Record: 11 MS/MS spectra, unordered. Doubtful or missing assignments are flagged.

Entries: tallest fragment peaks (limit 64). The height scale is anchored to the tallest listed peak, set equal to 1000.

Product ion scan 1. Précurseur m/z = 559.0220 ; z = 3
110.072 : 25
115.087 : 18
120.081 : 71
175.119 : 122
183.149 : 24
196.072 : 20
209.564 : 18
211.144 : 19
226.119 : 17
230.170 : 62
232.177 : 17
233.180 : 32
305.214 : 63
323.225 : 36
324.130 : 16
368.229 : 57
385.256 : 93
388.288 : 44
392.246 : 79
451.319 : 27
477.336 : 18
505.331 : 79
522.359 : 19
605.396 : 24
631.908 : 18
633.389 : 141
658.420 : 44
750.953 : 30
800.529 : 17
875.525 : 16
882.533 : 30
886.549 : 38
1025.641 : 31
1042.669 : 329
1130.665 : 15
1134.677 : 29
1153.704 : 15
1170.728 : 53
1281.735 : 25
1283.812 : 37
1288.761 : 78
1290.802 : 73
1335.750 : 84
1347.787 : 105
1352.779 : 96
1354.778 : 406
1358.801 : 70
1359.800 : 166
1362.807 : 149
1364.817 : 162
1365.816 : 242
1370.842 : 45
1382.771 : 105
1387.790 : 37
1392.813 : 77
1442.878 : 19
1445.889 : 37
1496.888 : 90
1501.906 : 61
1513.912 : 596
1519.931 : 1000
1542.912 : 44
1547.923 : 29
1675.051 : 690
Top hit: [TMTpro]-SLQPQK[TMTpro]PLR
Reliability: 99%
Next best: none close
PTMs: a TMTpro tag on the N-terminus and a TMTpro tag on K6
Calculated monoisotopic mass: 1674.0438 Da
Matched intensity: 30%
Bonds covered: 5 of 8
Species: Python bivittatus
Peak assignments:
175.119	y1+
305.214	whole tag
368.229	y3-NH3+
385.256	y3+
392.246	b1+
477.336	a2+
505.331	b2+
605.396	a3+
633.389	b3+
800.529	y4-NH3+
1025.641	y6-NH3+
1042.669	y6+
1153.704	y7-NH3+
1170.728	y7+
1283.812	y8+
1290.802	b6+
1675.051	precursor+

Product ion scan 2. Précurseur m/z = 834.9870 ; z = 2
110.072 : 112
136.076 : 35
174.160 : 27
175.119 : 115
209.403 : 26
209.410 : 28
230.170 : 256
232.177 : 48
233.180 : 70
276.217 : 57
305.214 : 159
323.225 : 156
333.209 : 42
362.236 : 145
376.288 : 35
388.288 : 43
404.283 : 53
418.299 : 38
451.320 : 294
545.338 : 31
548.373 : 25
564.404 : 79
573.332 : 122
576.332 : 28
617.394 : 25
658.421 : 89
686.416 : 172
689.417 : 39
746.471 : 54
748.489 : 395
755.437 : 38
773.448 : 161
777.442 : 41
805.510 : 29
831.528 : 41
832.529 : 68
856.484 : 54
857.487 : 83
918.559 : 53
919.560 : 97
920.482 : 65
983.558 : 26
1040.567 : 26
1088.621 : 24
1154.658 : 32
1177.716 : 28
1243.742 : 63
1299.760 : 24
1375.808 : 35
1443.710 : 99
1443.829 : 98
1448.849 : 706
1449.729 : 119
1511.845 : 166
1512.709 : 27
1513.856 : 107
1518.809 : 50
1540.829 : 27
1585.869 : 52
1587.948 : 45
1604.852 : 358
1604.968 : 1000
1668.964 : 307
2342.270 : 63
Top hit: [TMTpro]-GPNISM[Oxidation]PSLK[TMTpro] selected as M+1
Reliability: 99%
Next best: none close
PTMs: a TMTpro tag on the N-terminus, oxidation on M6 and a TMTpro tag on K10
Calculated monoisotopic mass: 1666.9573 Da
Matched intensity: 31%
Bonds covered: 7 of 9
Species: Python bivittatus
Peak assignments:
305.214	whole tag
362.236	b1+
451.320	y1+
545.338	a3+
564.404	y2+
573.332	b3+
658.421	a4+
686.416	b4+
748.489	y4+
755.437	b5-H2O+
773.448	b5+
831.528	y5-CH4SO+
832.529	y5-CH4SO+ isotope
856.484	b6-CH4SO+
857.487	b6-CH4SO+ isotope
918.559	y6-CH4SO+
919.560	y6-CH4SO+ isotope
920.482	b6+
1040.567	b8-CH4SO+

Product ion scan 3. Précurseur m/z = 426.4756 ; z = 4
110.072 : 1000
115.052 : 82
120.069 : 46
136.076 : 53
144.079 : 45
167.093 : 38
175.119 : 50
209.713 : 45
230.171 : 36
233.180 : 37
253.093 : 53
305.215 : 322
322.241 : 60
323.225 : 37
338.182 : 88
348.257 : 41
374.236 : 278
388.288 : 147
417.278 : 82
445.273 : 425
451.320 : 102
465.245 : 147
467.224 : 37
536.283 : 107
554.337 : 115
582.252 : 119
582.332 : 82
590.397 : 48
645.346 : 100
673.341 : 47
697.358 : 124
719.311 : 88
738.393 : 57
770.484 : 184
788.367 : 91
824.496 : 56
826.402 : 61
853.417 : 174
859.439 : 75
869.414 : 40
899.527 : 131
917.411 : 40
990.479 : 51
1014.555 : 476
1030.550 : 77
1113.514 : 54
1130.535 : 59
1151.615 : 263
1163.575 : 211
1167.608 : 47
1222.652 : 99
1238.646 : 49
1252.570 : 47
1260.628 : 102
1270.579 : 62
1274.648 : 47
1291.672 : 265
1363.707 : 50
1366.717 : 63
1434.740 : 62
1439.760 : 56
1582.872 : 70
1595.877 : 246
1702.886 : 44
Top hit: no confident match

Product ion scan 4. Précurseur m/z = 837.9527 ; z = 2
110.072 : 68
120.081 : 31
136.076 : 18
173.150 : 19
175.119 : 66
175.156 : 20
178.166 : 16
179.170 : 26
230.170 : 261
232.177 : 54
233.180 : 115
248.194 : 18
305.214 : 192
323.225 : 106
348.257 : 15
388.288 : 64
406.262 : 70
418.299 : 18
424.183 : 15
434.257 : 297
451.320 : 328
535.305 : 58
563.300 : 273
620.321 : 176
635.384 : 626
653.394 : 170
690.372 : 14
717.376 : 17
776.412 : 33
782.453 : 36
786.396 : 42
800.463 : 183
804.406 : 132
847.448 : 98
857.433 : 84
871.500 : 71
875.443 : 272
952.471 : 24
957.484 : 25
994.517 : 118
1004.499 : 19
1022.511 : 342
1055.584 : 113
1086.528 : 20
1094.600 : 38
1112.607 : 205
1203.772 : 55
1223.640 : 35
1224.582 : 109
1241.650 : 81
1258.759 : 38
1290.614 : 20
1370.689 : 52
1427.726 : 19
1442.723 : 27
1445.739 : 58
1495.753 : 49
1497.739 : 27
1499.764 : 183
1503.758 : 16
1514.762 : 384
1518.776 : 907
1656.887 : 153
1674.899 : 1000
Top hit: [TMTpro]-EEGPSAFW[Oxidation]K[TMTpro]
Reliability: 90%
Next best: none close
PTMs: a TMTpro tag on the N-terminus, oxidation on W8 and a TMTpro tag on K9
Calculated monoisotopic mass: 1673.8910 Da
Matched intensity: 64%
Bonds covered: 8 of 8
Species: Python bivittatus
Peak assignments:
120.081	immonium F
305.214	whole tag
406.262	a1+
434.257	b1+
451.320	y1+
535.305	a2+
563.300	b2+
620.321	b3+
635.384	y2-H2O+
653.394	y2+
717.376	b4+
776.412	a5+
782.453	y3-H2O+
786.396	b5-H2O+
800.463	y3+
804.406	b5+
847.448	a6+
857.433	b6-H2O+
871.500	y4+
875.443	b6+
994.517	a7+
1004.499	b7-H2O+
1022.511	b7+
1055.584	y6+
1094.600	y7-H2O+
1112.607	y7+
1223.640	y8-H2O+
1224.582	b8+
1241.650	y8+
1674.899	precursor+

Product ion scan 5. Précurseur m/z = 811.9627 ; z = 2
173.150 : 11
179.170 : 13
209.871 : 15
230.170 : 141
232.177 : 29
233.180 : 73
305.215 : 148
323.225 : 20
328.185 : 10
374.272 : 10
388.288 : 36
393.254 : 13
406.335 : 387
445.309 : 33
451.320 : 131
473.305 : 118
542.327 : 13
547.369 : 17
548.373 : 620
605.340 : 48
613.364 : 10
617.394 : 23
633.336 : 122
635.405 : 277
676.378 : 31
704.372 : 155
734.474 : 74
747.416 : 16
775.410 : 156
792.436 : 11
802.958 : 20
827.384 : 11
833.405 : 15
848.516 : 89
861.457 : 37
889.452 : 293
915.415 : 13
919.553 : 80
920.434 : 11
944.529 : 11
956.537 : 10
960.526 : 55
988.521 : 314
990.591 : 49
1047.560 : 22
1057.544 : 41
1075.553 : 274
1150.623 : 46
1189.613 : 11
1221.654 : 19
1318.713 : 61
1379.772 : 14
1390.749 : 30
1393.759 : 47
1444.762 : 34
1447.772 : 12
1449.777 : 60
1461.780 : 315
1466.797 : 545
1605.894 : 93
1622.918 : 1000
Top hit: [TMTpro]-PAC[Carbamidomethyl]AANVSPK[TMTpro]
Reliability: 99%
Next best: none close
PTMs: a TMTpro tag on the N-terminus, carbamidomethylation on C3 and a TMTpro tag on K10
Calculated monoisotopic mass: 1621.9107 Da
Matched intensity: 67%
Bonds covered: 9 of 9
Species: Python bivittatus
Peak assignments:
305.215	whole tag
374.272	a1+
445.309	a2+
451.320	y1+
473.305	b2+
548.373	y2+
605.340	a3+
617.394	y3-H2O+
633.336	b3+
635.405	y3+
676.378	a4+
704.372	b4+
734.474	y4+
747.416	a5+
775.410	b5+
802.958	precursor-H2O++
848.516	y5+
861.457	a6+
889.452	b6+
919.553	y6+
960.526	a7+
988.521	b7+
990.591	y7+
1047.560	a8+
1057.544	b8-H2O+
1075.553	b8+
1150.623	y8+
1221.654	y9+
1622.918	precursor+

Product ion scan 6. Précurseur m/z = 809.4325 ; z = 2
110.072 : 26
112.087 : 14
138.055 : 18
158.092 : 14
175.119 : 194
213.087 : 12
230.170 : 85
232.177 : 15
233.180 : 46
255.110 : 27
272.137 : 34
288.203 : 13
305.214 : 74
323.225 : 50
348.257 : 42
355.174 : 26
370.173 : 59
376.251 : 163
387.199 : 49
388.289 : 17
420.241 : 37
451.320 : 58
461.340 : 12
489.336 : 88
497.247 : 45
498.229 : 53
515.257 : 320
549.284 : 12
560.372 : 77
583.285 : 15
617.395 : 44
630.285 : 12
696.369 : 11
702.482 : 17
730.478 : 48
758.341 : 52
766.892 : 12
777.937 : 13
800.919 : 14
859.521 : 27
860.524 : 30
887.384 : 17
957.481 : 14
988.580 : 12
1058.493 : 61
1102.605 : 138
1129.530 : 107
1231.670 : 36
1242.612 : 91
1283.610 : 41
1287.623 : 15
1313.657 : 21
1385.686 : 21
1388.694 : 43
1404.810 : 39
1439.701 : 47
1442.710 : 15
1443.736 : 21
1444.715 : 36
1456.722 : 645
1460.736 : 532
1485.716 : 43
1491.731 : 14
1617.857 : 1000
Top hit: [TMTpro]-AIAGLEQDQPDR selected as M+1
Reliability: 99%
Next best: none close
PTMs: a TMTpro tag on the N-terminus
Calculated monoisotopic mass: 1615.8490 Da
Matched intensity: 33%
Bonds covered: 10 of 11
Species: Python bivittatus
Peak assignments:
112.087	immonium R-NH3
158.092	y1-NH3+
175.119	y1+
272.137	y2-H2O+
305.214	whole tag
348.257	a1+
370.173	y3-NH3+
376.251	b1+
387.199	y3+
461.340	a2+
489.336	b2+
497.247	y4-H2O+
498.229	y4-NH3+
515.257	y4+
560.372	b3+
617.395	b4+
630.285	y5+
702.482	a5+
730.478	b5+
758.341	y6+
859.521	b6+
860.524	b6+ isotope
887.384	y7+
1102.605	b8+

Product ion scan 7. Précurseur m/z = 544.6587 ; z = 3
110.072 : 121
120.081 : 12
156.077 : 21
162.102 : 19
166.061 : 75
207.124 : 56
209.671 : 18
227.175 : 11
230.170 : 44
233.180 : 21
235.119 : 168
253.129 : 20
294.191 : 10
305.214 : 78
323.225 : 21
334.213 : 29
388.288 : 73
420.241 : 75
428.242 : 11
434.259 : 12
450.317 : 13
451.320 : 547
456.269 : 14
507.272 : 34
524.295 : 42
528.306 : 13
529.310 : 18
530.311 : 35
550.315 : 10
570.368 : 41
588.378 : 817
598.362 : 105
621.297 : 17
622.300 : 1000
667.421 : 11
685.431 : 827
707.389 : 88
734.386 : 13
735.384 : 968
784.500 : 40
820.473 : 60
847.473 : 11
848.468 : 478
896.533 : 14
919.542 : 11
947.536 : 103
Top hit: [TMTpro]-N[Deamidated]SDIIVPHK[TMTpro]
Reliability: 99%
Next best: none close
PTMs: a TMTpro tag on the N-terminus, deamidation on N1 and a TMTpro tag on K9
Calculated monoisotopic mass: 1630.9540 Da
Matched intensity: 89%
Bonds covered: 8 of 8
Species: Python bivittatus
Peak assignments:
110.072	immonium H
207.124	internal-PH-CO
227.175	internal-II
235.119	internal-PH
305.214	whole tag
420.241	b1+
451.320	y1+
507.272	b2+
570.368	y2-H2O+
588.378	y2+
622.300	b3+
667.421	y3-H2O+
685.431	y3+
707.389	a4+
735.384	b4+
784.500	y4+
820.473	a5+
848.468	b5+
919.542	a6+
947.536	b6+

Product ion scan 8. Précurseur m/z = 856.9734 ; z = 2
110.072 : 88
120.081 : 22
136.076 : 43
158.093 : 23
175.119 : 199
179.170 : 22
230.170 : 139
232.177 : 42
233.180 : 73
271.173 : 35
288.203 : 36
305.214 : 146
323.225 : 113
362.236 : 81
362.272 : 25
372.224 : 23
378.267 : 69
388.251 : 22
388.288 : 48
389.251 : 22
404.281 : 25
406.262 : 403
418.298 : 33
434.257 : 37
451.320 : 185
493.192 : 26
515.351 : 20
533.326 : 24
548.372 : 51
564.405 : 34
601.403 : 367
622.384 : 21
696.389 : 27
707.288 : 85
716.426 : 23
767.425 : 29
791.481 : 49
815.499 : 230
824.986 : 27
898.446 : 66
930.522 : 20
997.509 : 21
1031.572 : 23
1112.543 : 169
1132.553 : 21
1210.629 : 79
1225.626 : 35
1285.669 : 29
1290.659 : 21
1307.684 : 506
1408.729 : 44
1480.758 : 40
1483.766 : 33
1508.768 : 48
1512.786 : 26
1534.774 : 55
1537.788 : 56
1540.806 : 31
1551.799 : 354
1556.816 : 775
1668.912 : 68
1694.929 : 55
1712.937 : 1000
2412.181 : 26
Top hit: [TMTpro]-TP[Oxidation]YTDVDIVTIR
Reliability: 50%
Next best: none close
Peak assignments:
136.076	immonium Y
158.093	y1-NH3+
175.119	y1+
271.173	y2-NH3+
288.203	y2+
305.214	whole tag
372.224	y3-NH3+
378.267	a1+
389.251	y3+
406.262	b1+
493.192	internal-P[Oxidation]YTD
601.403	y5+
707.288	internal-P[Oxidation]YTDVD
716.426	y6+
815.499	y7+
898.446	b5+
930.522	y8+
997.509	b6+
1031.572	y9+
1112.543	b7+
1225.626	b8+
1290.659	y11-NH3+
1307.684	y11+
1712.937	precursor+

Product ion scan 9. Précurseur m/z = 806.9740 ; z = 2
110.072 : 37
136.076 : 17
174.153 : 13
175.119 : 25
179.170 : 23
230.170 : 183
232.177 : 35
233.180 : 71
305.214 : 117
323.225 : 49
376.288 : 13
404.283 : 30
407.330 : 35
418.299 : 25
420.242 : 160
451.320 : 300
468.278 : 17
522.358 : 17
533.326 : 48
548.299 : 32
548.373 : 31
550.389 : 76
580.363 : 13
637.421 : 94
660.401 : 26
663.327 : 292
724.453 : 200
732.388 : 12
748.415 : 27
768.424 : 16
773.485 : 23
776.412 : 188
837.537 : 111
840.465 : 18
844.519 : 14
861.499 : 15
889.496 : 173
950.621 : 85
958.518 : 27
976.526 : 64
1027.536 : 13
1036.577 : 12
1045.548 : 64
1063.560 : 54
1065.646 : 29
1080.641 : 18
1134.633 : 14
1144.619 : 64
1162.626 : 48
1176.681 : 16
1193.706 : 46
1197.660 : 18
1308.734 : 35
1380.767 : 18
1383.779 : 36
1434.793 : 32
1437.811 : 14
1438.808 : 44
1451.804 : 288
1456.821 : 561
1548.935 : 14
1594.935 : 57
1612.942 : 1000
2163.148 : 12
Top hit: [TMTpro]-N[Deamidated]QDIISSVK[TMTpro]
Reliability: 99%
Next best: none close
PTMs: a TMTpro tag on the N-terminus, deamidation on N1 and a TMTpro tag on K9
Calculated monoisotopic mass: 1611.9329 Da
Matched intensity: 64%
Bonds covered: 8 of 8
Species: Python bivittatus
Peak assignments:
305.214	whole tag
420.242	b1+
451.320	y1+
533.326	y7++
548.299	b2+
550.389	y2+
637.421	y3+
663.327	b3+
724.453	y4+
748.415	a4+
776.412	b4+
837.537	y5+
861.499	a5+
889.496	b5+
950.621	y6+
958.518	b6-H2O+
976.526	b6+
1045.548	b7-H2O+
1063.560	b7+
1065.646	y7+
1134.633	a8+
1144.619	b8-H2O+
1162.626	b8+
1176.681	y8-NH3+
1193.706	y8+
1612.942	precursor+

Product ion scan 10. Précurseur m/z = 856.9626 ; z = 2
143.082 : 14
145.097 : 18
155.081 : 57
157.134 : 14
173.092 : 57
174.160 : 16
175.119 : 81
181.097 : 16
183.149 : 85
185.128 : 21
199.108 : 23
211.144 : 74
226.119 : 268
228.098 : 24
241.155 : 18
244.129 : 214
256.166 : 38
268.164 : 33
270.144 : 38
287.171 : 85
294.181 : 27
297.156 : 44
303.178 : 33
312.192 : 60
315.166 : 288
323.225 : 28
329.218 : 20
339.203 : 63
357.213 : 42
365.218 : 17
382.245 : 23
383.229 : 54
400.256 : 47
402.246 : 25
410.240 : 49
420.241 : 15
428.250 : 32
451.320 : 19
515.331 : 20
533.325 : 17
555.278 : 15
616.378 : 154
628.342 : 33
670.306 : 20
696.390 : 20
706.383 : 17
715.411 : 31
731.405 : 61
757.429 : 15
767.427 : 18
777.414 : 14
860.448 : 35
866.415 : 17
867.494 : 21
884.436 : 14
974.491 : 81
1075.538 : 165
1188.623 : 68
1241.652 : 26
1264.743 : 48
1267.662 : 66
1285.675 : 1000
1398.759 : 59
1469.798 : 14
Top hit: ATAALPLTNEDTLVQR
Reliability: 99%
Next best: none close
PTMs: none
Calculated monoisotopic mass: 1711.9105 Da
Matched intensity: 83%
Bonds covered: 14 of 15
Species: Python bivittatus
Peak assignments:
143.082	internal-AA
145.097	a2+
155.081	b2-H2O+
157.134	internal-AL-CO
173.092	b2+
175.119	y1+
183.149	internal-LP-CO
185.128	internal-AL
211.144	internal-LP
226.119	b3-H2O+
244.129	b3+
256.166	internal-AAL
287.171	a4+
294.181	internal-PLT-H2O
297.156	b4-H2O+
303.178	y2+
312.192	internal-PLT
315.166	b4+
357.213	internal-TAAL
400.256	a5+
402.246	y3+
410.240	b5-H2O+
428.250	b5+
515.331	y4+
555.278	internal-PLTNE
616.378	y5+
670.306	internal-PLTNED
731.405	y6+
860.448	y7+
974.491	y8+
1075.538	y9+
1188.623	y10+
1267.662	y11-H2O+
1285.675	y11+
1398.759	y12+
1469.798	y13+

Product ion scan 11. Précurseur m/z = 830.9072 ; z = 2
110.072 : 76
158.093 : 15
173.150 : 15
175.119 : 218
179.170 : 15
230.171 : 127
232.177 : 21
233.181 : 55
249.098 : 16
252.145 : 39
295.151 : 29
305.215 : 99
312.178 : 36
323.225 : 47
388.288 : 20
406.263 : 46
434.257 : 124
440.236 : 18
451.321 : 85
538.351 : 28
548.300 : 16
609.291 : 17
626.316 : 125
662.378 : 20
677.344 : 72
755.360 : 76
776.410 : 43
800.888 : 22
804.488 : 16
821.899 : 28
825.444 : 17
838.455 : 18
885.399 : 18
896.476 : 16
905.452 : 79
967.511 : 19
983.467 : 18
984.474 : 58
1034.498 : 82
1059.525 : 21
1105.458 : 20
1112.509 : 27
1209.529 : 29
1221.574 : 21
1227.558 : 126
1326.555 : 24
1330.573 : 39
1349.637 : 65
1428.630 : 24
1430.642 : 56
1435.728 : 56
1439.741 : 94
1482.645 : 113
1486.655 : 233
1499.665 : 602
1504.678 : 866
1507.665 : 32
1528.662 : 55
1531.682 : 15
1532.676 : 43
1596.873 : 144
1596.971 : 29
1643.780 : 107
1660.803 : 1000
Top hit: [TMTpro]-ENEVEEWQHR selected as M+1
Reliability: 99%
Next best: none close
PTMs: a TMTpro tag on the N-terminus
Calculated monoisotopic mass: 1658.7973 Da
Matched intensity: 23%
Bonds covered: 9 of 9
Species: Python bivittatus
Peak assignments:
110.072	immonium H
158.093	y1-NH3+
175.119	y1+
295.151	y2-NH3+
305.215	whole tag
312.178	y2+
406.263	a1+
434.257	b1+
440.236	y3+
548.300	b2+
609.291	y4-NH3+
626.316	y4+
677.344	b3+
755.360	y5+
776.410	b4+
821.899	precursor-NH3++
905.452	b5+
983.467	y7+
984.474	y7+ isotope
1034.498	b6+
1112.509	y8+
1209.529	y9-NH3+

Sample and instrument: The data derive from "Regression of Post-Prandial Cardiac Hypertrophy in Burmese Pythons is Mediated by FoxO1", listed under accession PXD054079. The material is from Python bivittatus. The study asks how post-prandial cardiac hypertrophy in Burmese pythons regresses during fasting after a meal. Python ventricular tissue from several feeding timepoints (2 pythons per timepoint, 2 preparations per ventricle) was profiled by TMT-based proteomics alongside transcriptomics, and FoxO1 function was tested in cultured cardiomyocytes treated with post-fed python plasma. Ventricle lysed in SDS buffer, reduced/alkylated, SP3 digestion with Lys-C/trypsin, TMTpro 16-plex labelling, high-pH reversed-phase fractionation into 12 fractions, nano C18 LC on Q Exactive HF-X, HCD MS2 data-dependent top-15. The peptides result from digestion with trypsin. Analysis was carried out on Q Exactive HF-X. Processing: isotope clusters collapsed and converted to charge 1; other peaks left as measured.